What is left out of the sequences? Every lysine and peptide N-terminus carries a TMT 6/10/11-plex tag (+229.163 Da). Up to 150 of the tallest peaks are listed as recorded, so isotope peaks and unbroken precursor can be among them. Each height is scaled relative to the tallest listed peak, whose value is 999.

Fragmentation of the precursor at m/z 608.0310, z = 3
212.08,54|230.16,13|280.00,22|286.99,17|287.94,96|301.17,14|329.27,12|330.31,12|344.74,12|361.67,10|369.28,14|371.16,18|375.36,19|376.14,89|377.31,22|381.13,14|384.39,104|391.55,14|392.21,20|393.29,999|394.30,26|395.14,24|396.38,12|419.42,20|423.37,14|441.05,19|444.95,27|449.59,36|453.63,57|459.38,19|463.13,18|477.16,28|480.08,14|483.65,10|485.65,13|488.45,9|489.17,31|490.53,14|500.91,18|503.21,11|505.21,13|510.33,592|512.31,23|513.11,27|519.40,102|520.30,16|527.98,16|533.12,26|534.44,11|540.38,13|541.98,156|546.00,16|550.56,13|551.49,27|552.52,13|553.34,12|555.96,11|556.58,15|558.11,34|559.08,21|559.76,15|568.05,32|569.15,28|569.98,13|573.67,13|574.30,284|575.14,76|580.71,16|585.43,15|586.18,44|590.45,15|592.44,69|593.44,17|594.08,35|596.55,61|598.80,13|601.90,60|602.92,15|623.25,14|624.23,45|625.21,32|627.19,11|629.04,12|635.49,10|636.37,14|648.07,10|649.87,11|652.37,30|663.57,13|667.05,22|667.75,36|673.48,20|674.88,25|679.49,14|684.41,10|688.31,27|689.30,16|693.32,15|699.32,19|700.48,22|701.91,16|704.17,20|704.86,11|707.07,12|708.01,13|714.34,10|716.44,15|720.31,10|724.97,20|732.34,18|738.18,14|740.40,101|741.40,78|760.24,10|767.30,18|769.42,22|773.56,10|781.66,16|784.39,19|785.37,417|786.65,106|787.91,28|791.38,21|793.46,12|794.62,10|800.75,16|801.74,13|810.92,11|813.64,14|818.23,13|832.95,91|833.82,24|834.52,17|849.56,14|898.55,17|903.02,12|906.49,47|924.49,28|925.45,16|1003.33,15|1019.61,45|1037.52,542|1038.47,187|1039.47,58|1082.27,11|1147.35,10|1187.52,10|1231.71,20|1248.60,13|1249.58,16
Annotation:
- 287.94: y(3)++
- 376.14: y(1)
- 377.31: y(1) iso1
- 393.29: y(5)++
- 453.63: b(7)-H2O++
- 477.16: y(2)
- 510.33: b(8)-H2O++
- 512.31: a(3)
- 519.40: b(8)++
- 541.98: y(8)++
- 574.30: y(3)
- 575.14: y(3) iso1
- 688.31: y(4)
- 689.30: y(4) iso1
- 740.40: b(5)
- 785.37: y(5)
- 924.49: b(7)
- 925.45: b(7) iso1
- 1037.52: b(8)
- 1038.47: b(8) iso1
Peptide call: NPVSLPSLPNPTK 0.99
PTMs: only the fixed ones
Molecular formula: C77[13C]8H142N18[15N]2O23
Theoretical neutral mass: 1821.0766 Da
Precursor error: -3.0 ppm
Explained intensity: 58%
Cleavages seen: 7 of 12
Protein match: Activating transcription factor 7-interacting protein 1 (ATF7IP, Q6VMQ6)
Location: 831-843
Observed mass: 1821.071 Da
Residues the ladder does not order: N1-L5, P6-S7

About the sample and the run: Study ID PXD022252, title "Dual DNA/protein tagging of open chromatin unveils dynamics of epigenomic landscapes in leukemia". The biological material was derived from Homo sapiens. Biotin-labelled nuclear lysates enriched on streptavidin beads, on-bead LysC/trypsin digestion, TMT labelling, pooling, basic reversed-phase fractionation into 24 fractions; nanoLC on Accucore C18, Orbitrap Fusion with SPS-MS3 TMT quantification. The sample: material: nuclear lysate; extract: streptavidin enrichment of biotin-tagged chromatin proteins. The digest was prepared with trypsin. Peptides were fragmented with CID and the spectra were recorded on LTQ Orbitrap. Fragment tolerance: 0.5 m/z.